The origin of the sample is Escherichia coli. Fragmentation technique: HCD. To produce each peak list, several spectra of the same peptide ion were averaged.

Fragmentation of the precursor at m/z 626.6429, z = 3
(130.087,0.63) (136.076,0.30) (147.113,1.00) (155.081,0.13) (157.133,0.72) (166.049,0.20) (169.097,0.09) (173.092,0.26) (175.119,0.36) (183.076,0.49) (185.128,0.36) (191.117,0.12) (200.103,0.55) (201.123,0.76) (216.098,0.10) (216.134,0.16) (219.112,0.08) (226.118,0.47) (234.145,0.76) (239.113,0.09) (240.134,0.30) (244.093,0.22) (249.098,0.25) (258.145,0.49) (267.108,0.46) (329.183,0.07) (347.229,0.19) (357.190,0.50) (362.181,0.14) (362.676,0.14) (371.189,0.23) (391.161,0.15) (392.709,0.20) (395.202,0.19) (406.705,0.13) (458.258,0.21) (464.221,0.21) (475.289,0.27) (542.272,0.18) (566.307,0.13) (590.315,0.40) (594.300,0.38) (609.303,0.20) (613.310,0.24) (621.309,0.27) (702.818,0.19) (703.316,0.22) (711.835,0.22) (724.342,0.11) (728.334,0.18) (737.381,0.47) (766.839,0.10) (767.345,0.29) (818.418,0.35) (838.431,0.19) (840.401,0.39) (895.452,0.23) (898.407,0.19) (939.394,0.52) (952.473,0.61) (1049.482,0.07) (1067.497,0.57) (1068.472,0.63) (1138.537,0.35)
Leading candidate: AQKEHFANGGTFDQISK
Probability correct: 99%
Formula: C82H124N24O27
Theoretical neutral mass: 1876.9068 Da
Bond coverage: 13 of 16
Source protein: Sulfate-binding protein (sbp, P0AG78)
Residues: 312-328
Species: Escherichia coli
Assigned peaks:
- 147.113: y(1)+
- 234.145: y(2)+
- 201.123: internal-IS
- 130.087: y(1)-NH3+
- 952.473: y(9)+
- 200.103: b(2)+
- 183.076: b(2)-NH3+
- 258.145: internal-KE
- 737.381: y(6)+
- 267.108: internal-EH
- 590.315: y(5)+
- 594.300: b(5)+
- 240.134: internal-KE-H2O
- 767.345: y(14)-NH3++
- 475.289: y(4)+
- 249.098: internal-EH-H2O
- 895.452: y(8)+
- 371.189: b(6)++
- 244.093: internal-DQ
- 458.258: y(4)-NH3+
- 838.431: y(7)+
- 347.229: y(3)+
- 395.202: internal-KEH
- 542.272: internal-KEHF
- 216.134: y(2)-H2O+
- 391.161: internal-FDQ
- 362.181: b(6)-H2O++
- 362.676: b(6)-NH3++
- 406.705: b(7)++
- 566.307: a(5)+
- 191.117: internal-FA-CO
- 724.342: b(6)-NH3+
- 216.098: internal-GGT
- 239.113: internal-EH-CO
- 219.112: internal-FA
- 329.183: internal-QIS
- 1049.482: y(10)-NH3+